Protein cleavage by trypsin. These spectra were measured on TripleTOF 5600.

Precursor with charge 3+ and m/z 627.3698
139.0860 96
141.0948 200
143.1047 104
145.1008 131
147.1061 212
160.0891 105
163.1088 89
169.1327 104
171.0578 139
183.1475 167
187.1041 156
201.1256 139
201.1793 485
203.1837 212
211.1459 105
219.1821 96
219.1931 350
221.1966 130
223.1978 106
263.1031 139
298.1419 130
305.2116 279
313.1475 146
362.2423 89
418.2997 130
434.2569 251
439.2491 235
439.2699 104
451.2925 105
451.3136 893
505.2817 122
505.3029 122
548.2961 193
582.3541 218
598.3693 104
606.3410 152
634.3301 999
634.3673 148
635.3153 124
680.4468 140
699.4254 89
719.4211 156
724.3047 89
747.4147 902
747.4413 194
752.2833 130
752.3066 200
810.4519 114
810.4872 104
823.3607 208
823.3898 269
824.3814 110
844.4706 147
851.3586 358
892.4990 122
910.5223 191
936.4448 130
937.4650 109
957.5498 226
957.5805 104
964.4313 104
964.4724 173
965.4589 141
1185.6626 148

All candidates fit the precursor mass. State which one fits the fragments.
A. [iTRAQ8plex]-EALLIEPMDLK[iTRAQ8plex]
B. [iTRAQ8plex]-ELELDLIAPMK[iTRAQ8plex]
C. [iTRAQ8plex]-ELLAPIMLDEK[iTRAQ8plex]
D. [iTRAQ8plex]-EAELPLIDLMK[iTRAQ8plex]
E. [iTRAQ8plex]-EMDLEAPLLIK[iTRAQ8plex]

D. Counting the matched b and y ions gives 2 for A, 3 for B, 2 for C, 8 for D and 2 for E.

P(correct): 99%
What each peak is: b3 at 634.3301; b4 at 747.4147; y1 at 451.3136; intact tag at 305.2116; b1 at 434.2569; internal PLID at 439.2491; b6 at 957.5498; y2 at 582.3541; a4 at 719.4211; a3 at 606.3410; b8 at 1185.6626; b5 at 844.4706; b2 at 505.2817